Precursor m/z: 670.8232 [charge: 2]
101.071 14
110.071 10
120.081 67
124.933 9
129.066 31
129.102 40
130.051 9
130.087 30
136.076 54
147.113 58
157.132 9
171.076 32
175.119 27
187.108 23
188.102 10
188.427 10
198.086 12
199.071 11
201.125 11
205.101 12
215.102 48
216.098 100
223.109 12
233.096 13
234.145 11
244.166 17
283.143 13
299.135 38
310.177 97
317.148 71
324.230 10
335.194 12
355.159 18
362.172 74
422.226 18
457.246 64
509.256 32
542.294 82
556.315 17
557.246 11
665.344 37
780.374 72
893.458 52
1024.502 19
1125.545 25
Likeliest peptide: TNTMIDGVSSTSK [very strong, 99%]
Calculated monoisotopic mass: 1339.6289 Da | Error: +2.2 ppm | Share of listed intensity explained: 48% | Bond coverage: 10 of 12 | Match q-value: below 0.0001 | Measured neutral mass: 1339.632 Da | Order taken from the database: T1-N2, G7-V8
Ions assigned: 216.098 -> b2+, 780.374 -> y8+, 317.148 -> b3+, 147.113 -> y1+, 893.458 -> y9+, 129.102 -> y1-H2O+, 299.135 -> b3-H2O+, 665.344 -> y7+, 509.256 -> y5+, 130.087 -> y1-NH3+, 1125.545 -> y11+, 187.108 -> internal VS, 1024.502 -> y10+, 422.226 -> y4+, 233.096 -> internal TM, 198.086 -> b2-H2O+, 205.101 -> internal TM-CO, 335.194 -> y3+, 199.071 -> b2-NH3+, 234.145 -> y2+, 188.102 -> a2+

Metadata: Proteolytic enzyme: trypsin. Note that fragmentation was by HCD.